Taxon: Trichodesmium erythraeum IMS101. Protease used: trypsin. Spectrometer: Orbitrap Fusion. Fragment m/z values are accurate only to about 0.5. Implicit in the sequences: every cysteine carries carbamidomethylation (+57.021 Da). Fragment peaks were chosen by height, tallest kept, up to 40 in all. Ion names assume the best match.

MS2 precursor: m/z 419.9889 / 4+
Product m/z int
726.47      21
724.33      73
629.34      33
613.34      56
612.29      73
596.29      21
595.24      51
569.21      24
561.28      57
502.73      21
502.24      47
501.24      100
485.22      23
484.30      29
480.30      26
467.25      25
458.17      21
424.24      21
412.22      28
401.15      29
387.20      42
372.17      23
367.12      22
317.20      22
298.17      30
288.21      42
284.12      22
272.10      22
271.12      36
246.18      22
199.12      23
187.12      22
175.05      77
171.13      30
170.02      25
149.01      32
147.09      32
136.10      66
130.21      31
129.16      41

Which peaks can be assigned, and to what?
129.16 (b2++) | 175.05 (y1+) | 288.21 (y2+) | 387.20 (y3+) | 484.30 (y4-NH3+) | 501.24 (y4+) | 629.34 (y5+)

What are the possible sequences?
KKLEEVSSFQNVLR (prob. 99%)